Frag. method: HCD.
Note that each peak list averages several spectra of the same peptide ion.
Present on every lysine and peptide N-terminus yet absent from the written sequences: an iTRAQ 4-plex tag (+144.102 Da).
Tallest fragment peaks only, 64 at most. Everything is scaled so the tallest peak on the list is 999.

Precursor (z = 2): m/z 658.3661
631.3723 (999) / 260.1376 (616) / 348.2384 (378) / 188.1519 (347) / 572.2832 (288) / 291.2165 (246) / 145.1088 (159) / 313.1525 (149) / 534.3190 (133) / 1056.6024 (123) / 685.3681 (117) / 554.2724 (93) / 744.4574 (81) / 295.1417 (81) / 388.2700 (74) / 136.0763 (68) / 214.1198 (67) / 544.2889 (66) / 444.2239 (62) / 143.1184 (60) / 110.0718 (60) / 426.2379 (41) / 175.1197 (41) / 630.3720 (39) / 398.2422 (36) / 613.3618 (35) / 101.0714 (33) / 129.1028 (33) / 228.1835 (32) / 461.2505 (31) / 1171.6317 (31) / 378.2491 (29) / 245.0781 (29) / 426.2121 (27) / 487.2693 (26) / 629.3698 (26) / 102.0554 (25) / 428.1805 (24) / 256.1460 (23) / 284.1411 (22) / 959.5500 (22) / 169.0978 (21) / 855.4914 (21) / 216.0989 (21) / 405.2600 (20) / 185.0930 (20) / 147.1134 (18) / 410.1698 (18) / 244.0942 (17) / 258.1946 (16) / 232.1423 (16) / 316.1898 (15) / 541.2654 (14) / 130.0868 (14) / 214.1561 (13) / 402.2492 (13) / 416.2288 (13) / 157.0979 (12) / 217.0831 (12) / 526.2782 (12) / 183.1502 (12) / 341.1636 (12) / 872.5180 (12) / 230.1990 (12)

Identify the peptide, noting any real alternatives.
DPSQIPWGK (0.99)

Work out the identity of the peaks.
101.0714: immonium Q, 145.1088: cleaved tag, 157.0979: int PS-CO, 185.0930: int PS, 216.0989: int SQ, 232.1423: a1, 256.1460: int PW-CO, 260.1376: b1, 284.1411: int PW, 291.2165: y1, 295.1417: int PSQ-H2O, 313.1525: int PSQ, 316.1898: y4^2, 341.1636: int PWG, 348.2384: y2, 416.2288: a3, 426.2121: b3-H2O, 426.2379: int PSQI, 444.2239: b3, 534.3190: y3, 544.2889: a4, 554.2724: b4-H2O, 572.2832: b4, 613.3618: y4-H2O, 631.3723: y4, 685.3681: b5, 744.4574: y5, 855.4914: y6-NH3, 872.5180: y6, 959.5500: y7, 1056.6024: y8

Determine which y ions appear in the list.
y1, y2, y3, y4, y5, y6, y7 and y8.

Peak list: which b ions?
b1, b3, b4 and b5.

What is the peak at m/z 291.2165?
The peak at m/z 291.2165 is y1: the last residue (K), charge 1+.